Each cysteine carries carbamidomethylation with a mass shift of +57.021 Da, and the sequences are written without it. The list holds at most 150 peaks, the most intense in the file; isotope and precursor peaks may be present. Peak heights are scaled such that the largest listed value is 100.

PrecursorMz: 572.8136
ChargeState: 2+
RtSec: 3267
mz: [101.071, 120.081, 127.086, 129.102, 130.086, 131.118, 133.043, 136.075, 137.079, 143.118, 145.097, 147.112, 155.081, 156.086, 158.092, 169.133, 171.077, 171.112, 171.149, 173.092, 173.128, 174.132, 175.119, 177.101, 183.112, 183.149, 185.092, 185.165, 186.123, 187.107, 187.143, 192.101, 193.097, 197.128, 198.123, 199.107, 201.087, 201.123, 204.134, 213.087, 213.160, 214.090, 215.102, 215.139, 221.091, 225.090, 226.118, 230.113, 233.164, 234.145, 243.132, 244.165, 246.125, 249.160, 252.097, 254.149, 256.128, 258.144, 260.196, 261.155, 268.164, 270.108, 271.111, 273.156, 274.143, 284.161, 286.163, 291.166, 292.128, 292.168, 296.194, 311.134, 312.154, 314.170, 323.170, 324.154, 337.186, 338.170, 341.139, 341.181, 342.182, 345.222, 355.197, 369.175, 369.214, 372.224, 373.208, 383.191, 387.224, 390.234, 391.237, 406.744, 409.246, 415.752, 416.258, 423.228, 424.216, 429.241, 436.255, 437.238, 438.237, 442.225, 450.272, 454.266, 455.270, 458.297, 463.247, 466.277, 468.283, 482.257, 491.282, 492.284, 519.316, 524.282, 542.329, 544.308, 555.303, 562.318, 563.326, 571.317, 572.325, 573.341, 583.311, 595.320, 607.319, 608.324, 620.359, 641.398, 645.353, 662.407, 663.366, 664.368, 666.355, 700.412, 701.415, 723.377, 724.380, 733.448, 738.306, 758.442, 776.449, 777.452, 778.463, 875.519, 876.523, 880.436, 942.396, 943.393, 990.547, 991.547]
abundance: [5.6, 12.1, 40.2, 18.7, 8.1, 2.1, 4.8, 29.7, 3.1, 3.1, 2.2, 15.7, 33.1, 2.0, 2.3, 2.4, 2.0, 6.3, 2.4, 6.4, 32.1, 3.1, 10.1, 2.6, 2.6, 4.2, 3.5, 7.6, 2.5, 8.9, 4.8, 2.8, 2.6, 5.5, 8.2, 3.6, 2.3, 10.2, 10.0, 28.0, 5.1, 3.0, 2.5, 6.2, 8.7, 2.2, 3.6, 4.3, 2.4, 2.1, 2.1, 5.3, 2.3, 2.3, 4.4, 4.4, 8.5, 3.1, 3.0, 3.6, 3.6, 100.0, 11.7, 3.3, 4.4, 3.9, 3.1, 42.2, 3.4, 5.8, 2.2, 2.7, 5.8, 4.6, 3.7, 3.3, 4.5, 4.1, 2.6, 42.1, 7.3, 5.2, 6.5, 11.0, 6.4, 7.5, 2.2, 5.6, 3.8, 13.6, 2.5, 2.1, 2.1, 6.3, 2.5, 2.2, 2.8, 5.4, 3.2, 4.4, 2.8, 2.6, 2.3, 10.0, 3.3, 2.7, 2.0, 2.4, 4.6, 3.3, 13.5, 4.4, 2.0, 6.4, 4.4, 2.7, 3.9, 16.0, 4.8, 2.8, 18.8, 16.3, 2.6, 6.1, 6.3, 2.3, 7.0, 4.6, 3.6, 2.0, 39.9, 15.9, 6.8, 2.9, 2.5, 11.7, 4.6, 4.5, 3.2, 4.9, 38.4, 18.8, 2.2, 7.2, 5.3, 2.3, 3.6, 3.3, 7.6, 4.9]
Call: GPDVLTATVSGK 99%
Modifications: none | Chemical formula: C49H85N13O18 | Calculated mass: 1143.6136 Da | Precursor error: -0.8 ppm | Matched intensity: 64% | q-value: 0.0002 | From protein: Inter-alpha-trypsin inhibitor heavy chain H4 (ITIH4, Q14624) | Position in protein: 501-512 | Order taken from the database: none
What each peak is: 270.108 b3, 291.166 y3, 341.181 a4, 127.086 a2, 663.366 y7, 776.449 y8, 155.081 b2, 173.128 TV-28 internal, 213.087 PD internal, 777.452 y8+i, 129.102 y1-18, 562.318 y6, 664.368 y7+i, 147.112 y1, 390.234 y4, 491.282 y5, 271.111 b3+i, 369.175 b4, 201.123 TV internal, 204.134 y2, 454.266 a5, 187.107 y2-17, 130.086 y1-17, 990.547 y10, 185.165 VL-28 internal, 372.224 y4-18, 342.182 a4+i, 875.519 y9, 173.092 TA internal, 215.139 LT internal, 292.168 y3+i, 312.154 PDV internal, 197.128 LT-18 internal, 876.523 y9+i, 213.160 VL internal, 758.442 y8-18, 991.547 y10+i, 187.143 LT-28 internal, 563.326 y6+i, 274.143 y3-17, 492.284 y5+i, 252.097 b3-18, 387.224 LTAT internal, 645.353 y7-18, 185.092 PD-28 internal, 273.156 y3-18, 482.257 b5, 455.270 a5+i, 174.132 TV-28 internal+i, 214.090 PD internal+i, 544.308 y11^2, 583.311 b6, 183.112 TV-18 internal, 215.102 DV internal, 186.123 y2-18, 391.237 y4+i, 145.097 TA-28 internal, 373.208 y4-17, 156.086 b2+i

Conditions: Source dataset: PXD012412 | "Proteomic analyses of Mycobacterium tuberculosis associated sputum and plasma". The study's record names Mycobacterium tuberculosis and Homo sapiens. Enzymatic digestion was performed using trypsin. The mass spectrometer used was Q Exactive, with HCD as the fragmentation method.